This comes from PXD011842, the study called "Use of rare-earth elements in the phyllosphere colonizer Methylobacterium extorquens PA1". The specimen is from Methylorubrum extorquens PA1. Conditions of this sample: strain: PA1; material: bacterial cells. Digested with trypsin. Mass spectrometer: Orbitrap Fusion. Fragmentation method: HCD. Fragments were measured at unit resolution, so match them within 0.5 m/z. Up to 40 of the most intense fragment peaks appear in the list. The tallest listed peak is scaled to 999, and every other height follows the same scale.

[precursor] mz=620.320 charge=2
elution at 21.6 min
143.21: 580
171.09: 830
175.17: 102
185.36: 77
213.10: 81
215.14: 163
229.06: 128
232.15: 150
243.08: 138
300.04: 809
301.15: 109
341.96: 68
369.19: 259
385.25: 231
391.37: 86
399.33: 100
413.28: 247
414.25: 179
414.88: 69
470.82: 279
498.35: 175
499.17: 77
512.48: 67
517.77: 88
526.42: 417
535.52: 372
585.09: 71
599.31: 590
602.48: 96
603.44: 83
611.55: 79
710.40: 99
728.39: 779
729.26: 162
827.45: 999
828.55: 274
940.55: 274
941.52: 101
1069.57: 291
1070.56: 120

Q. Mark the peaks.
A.
y1	175.17
y2	232.15
y3	369.19
y4	498.35
y5	599.31
y6	728.39
y7	827.45
y8	940.55
y8^2	470.82
y9	1069.57
y9^2	535.52
y10^2	585.09
b2	171.09
b4	413.28
b5	512.48
y2-NH3	215.14
y6-H2O	710.40
y9-H2O^2	526.42
a2	143.21
a4	385.25
y5^2 or b3	300.04
p-H2O^2	611.55
y4 isotope	499.17
y6 isotope	729.26
y7 isotope	828.55
y8 isotope	941.52
y9 isotope	1070.56

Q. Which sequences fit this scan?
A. AVEIVETEHGR (prob. 99%)

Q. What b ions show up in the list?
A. b2, b4 and b5.

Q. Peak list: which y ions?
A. y1, y2, y3, y4, y5, y6, y7, y8, y9 and y10.

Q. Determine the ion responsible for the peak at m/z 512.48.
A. That's b5 at m/z 512.48, in other words the first 5 residues (AVEIV), charge 1+.